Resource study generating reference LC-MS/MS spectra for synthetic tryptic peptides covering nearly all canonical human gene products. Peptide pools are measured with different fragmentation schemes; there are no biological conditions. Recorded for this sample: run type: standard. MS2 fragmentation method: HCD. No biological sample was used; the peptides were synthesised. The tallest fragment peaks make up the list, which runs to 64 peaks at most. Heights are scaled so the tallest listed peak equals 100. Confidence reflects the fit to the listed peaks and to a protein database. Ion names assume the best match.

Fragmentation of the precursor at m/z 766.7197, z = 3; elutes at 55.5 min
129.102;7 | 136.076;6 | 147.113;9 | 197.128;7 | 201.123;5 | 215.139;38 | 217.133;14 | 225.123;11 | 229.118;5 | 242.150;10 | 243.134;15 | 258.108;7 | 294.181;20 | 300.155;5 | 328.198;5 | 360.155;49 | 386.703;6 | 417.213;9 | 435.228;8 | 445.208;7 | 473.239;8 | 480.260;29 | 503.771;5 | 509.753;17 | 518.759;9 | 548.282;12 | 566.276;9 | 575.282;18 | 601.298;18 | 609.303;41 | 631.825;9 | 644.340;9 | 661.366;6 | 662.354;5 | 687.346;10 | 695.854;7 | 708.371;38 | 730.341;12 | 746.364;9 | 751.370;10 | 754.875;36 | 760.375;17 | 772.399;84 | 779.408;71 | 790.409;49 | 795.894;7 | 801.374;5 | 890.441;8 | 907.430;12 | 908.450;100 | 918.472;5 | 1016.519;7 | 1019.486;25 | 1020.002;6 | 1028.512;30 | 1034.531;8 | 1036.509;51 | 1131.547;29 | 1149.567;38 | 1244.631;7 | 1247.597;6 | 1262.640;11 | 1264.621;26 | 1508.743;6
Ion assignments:
147.11 y1 +K
294.18 y2 +F
480.26 y3 +W
609.30 y4 +E
708.37 y5 +V
779.41 y6 +A
908.45 y7 +E
1036.51 y8 +Q
518.76 y8^2
1264.62 y10 +DL
1508.74 y12 +PF
754.88 y12^2
918.47 y15^2 +KAQ
1028.51 y17^2 +GY
243.13 b2 +EL
300.16 b3 +G
662.35 b6 +YKA
790.41 b7 +Q
1034.53 b9 +PF
1149.57 b10 +D
575.28 b10^2
1262.64 b11 +L
631.83 b11^2
695.85 b12^2 +Q
760.38 b13^2 +E
795.89 b14^2 +A
129.10 y1-H2O
890.44 y7-H2O
1019.49 y8-NH3
509.75 y8-H2O^2
1247.60 y10-NH3
746.36 y12-NH3^2
1020.00 y17-NH3^2
225.12 b2-H2O
445.21 b4-H2O
644.34 b6-H2O
772.40 b7-H2O
386.70 b7-H2O^2
435.23 b8-H2O^2
1016.52 b9-H2O
1131.55 b10-H2O
566.28 b10-H2O^2
1244.63 b11-H2O
687.35 b12-NH3^2
751.37 b13-H2O^2
215.14 a2
201.12 internal-DL-CO
229.12 internal-DL
242.15 internal-LQ
258.11 internal-QE
328.20 internal-KAQ
360.16 internal-PFD
473.24 internal-PFDL
601.30 internal-PFDLQ
730.34 internal-PFDLQE
136.08 imm(Y)
Putative IDs:
1. ELGYKAQPFDLQEAVEWFK: 0.99
PTMs: none; Elemental formula: C109H156N24O31; Error: +0.2 ppm; Share of listed intensity explained: 94%; Bonds covered: 15 of 18; Measured neutral mass: 2297.137 Da; Order taken from the database: E1-L2, K5-A6, P8-F9